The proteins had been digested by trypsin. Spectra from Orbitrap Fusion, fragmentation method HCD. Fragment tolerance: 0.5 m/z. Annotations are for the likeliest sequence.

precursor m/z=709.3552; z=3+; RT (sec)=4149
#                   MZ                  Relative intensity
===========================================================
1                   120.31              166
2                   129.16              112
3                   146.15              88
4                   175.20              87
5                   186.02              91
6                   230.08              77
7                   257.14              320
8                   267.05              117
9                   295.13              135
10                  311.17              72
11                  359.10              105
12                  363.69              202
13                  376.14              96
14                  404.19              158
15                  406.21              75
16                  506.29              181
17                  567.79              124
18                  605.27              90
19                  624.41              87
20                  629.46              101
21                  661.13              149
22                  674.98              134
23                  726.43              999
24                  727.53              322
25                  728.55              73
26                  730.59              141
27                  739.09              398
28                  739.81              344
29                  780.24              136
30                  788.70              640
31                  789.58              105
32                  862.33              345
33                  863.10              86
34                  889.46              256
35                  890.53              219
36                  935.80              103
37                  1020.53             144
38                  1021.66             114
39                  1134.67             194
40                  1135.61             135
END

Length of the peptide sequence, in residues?
20 residues in total.

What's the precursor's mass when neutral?
2125.044 Da, which is the difference m/z − 1.00728 multiplied by 3.

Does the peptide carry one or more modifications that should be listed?
No modification to report.

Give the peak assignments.
b2 (129.16); y1 (175.20); b3 (257.14); y7++ (363.69); b4 (404.19); y10++ (567.79); y11++ (624.41); y6 (629.46); y12++ (674.98); y7 (726.43); y7 isotope (727.53); y14++ (739.09); y15++ (788.70); y16++ (862.33); y8 (889.46); y17++ (935.80); y9 (1020.53); y9 isotope (1021.66); y10 (1134.67); y10 isotope (1135.61)

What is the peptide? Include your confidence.
AGQFFVGATLNMYPGPKGDR
Estimated probability: 99%
Next best: none

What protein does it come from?
Methanol dehydrogenase, alpha subunit (mxaF, A0A1P8QPB7), residues 454 to 473; the same sequence is also encoded elsewhere (other genes: 1).

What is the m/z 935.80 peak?
m/z: 935.80 | Ion: y17++ | Description: the last 17 residues (FFVGATLNMYPGPKGDR), charge 2+